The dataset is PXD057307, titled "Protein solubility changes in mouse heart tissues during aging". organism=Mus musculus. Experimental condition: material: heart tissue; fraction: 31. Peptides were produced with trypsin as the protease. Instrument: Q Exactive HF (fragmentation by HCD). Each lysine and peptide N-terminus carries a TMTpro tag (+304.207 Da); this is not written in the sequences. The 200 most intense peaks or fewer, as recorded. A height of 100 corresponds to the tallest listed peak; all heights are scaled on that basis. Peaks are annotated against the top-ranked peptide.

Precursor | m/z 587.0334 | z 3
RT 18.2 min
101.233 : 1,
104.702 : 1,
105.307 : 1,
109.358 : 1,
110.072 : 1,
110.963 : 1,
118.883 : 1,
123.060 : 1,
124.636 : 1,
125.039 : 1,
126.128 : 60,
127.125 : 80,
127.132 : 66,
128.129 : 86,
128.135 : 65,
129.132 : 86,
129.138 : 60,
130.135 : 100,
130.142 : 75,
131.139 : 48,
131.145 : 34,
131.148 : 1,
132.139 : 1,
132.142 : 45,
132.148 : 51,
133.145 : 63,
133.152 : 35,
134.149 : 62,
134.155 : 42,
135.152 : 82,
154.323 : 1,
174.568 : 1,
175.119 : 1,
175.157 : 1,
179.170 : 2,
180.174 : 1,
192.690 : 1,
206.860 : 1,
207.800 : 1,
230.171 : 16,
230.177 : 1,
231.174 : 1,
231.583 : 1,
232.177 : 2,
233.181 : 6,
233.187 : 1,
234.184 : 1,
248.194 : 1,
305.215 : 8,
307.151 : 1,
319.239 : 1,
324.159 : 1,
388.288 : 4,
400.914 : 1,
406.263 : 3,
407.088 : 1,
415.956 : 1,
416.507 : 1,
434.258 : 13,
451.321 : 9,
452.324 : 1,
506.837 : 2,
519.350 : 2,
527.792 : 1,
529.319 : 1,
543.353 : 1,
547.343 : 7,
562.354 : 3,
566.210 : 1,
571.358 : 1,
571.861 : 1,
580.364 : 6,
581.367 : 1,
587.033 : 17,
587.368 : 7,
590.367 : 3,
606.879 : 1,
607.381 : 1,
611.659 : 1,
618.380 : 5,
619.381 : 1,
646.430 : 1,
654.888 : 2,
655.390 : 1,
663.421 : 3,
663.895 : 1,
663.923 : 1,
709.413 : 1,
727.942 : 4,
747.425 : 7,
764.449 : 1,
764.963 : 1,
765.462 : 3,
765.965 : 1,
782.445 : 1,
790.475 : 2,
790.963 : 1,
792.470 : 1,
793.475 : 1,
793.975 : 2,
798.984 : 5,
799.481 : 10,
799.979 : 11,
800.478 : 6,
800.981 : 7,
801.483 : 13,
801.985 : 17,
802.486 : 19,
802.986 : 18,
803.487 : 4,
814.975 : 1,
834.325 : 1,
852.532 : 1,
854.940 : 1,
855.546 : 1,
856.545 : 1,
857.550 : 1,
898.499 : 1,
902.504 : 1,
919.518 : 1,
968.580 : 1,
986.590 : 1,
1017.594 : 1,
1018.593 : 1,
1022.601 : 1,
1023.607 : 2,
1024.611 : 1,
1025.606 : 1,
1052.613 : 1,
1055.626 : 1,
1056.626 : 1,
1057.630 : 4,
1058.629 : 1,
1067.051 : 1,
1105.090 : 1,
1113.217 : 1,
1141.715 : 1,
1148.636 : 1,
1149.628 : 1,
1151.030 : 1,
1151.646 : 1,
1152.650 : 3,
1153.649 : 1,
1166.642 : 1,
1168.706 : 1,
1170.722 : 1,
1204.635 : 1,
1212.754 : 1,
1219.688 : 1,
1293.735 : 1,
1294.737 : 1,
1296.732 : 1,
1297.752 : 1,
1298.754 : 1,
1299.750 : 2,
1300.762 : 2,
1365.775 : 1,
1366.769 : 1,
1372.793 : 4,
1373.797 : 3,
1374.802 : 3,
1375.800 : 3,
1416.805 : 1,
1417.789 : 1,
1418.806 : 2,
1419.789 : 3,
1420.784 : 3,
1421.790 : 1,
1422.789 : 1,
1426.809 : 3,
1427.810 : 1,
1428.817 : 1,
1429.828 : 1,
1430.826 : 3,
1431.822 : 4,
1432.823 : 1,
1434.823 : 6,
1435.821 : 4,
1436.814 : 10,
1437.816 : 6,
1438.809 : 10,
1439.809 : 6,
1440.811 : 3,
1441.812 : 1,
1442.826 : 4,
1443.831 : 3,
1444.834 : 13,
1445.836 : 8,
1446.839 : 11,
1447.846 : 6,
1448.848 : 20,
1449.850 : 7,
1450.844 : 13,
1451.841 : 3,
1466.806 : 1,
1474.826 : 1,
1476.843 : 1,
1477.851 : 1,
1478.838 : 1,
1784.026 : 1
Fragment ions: y1 +K at 451.32; y2 +E at 580.36; y3 2+ +K at 506.84; y4 +E at 1141.72; y4 2+ at 571.36; y5 +A at 1212.75; y5 2+ at 606.88; y6 2+ +L at 663.42; b1 +E at 434.26; b2 +L at 547.34; b3 +A at 618.38; b4 +E at 747.43; b5 2+ +K at 590.37; b6 2+ +E at 654.89; y2-H2O at 562.35; a1 at 406.26; a2 at 519.35; prec 3+ at 587.03; intact tag at 305.22; reporter ion at 126.13; reporter ion at 127.13; reporter ion at 127.13; reporter ion at 128.13; reporter ion at 128.14; reporter ion at 129.13; reporter ion at 129.14; reporter ion at 130.14; reporter ion at 130.14; reporter ion at 131.14; reporter ion at 131.15; reporter ion at 131.15; reporter ion at 132.14; reporter ion at 132.14; reporter ion at 132.15; reporter ion at 133.15; reporter ion at 133.15; reporter ion at 134.15; reporter ion at 134.16; reporter ion at 135.15; y1 isotope at 452.32; y4 2+ isotope at 571.86; y2 isotope at 581.37; prec 3+ isotope at 587.37; y5 2+ isotope at 607.38; b3 isotope at 619.38; b6 2+ isotope at 655.39; y6 2+ isotope at 663.92
Hits: {"ELAEKEK": "favoured, 75%", "EIAEKEK": "outside chance, 20%"}
The I/L forms fit the peaks equally well.
Neutral mass: 1758.078 Da